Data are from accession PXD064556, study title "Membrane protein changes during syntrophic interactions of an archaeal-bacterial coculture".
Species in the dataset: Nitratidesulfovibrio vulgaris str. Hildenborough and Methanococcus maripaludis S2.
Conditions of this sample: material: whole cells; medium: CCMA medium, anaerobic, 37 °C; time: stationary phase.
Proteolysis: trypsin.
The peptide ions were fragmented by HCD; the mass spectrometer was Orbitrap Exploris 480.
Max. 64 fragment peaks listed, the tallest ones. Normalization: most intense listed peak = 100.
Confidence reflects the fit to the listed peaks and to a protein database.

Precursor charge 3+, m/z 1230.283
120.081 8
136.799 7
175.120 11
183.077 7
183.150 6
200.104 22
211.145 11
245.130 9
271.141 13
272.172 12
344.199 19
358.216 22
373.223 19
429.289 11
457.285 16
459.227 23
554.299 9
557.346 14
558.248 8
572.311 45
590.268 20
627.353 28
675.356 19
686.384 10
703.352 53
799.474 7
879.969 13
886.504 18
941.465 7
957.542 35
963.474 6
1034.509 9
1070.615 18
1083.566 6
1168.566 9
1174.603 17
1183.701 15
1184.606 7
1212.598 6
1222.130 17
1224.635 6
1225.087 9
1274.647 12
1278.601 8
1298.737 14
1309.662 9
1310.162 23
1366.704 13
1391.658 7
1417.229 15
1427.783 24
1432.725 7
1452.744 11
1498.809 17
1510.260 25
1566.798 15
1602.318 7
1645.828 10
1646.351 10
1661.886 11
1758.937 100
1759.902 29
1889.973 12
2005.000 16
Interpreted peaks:
y1 +R: 175.120
y10: 1083.566
y11 +T: 1184.606
y13 +TF: 1432.725
y26^2: 1309.662
b2 +AQ: 200.104
b3 +A: 271.141
b6 +ESA: 558.248
b2-17: 183.077
b13-17: 1224.635
imm(F): 120.081
y26^2 isotope: 1310.162
Best hit: AQAESALDATIAVLADAMAAGESVTFTGFGSFKVADR
Match probability: 60%
Close rivals: none of these (40%)
Measured neutral mass: 3687.827 Da
Probable co-eluting peptide: LPFVDMPYAEDLIASLEALTPR (2+, m/z 1231.15): b2 211.145, y2 272.172, b3 358.216, y3 373.223, b4 457.285, y5 557.346, b5 572.311, y6 686.384, b6 703.352, y7 799.474, y8 886.504, y9 957.542, b8 963.474, b9 1034.509, y11 1183.701, y12 1298.737, b12 1391.658, y13 1427.783, y14 1498.809, y15 1661.886, y16 1758.937, y17 1889.973, y18 2005.000